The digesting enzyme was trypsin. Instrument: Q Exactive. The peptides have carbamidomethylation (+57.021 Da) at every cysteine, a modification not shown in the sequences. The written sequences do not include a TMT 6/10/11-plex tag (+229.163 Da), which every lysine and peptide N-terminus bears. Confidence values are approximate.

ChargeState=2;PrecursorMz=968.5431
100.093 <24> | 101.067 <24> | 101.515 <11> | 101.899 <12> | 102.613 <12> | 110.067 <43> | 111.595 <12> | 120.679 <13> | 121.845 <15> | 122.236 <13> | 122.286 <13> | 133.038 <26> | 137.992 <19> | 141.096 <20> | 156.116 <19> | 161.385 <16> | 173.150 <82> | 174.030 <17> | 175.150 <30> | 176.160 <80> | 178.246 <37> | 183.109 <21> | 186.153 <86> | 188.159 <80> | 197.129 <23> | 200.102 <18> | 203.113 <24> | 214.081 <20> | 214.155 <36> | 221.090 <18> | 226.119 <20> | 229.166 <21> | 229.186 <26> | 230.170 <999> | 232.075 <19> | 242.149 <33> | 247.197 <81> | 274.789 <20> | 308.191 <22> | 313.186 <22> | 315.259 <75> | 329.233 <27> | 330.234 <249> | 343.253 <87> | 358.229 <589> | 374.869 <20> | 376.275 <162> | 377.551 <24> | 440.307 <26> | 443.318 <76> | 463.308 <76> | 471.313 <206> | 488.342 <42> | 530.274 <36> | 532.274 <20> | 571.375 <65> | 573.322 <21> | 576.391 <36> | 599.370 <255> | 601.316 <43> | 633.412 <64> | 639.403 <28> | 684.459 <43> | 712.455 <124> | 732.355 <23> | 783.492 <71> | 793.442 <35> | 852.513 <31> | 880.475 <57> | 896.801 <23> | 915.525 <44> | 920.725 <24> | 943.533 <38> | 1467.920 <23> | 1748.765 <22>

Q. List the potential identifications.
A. QIQLACLSCGLSK
Probability: 99%

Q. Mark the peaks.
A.
- 376.275: y1
- 463.308: y2
- 576.391: y3
- 633.412: y4
- 793.442: y5
- 880.475: y6
- 358.229: b1
- 471.313: b2
- 599.370: b3
- 712.455: b4
- 783.492: b5
- 330.234: a1
- 443.318: a2
- 571.375: a3
- 684.459: a4
- 214.155: IQ-CO internal
- 232.075: AC internal
- 242.149: IQ internal
- 313.186: QLA internal
- 230.170: tag ion

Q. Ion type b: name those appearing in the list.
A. b1, b2, b3, b4 and b5.

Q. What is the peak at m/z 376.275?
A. At m/z 376.275: y1, corresponding to the last residue (K), charge 1+.

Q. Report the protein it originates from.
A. Inactive phospholipase C-like protein 1 (PLCL1, Q15111), residues 1054 to 1066.

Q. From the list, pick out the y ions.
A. y1, y2, y3, y4, y5 and y6.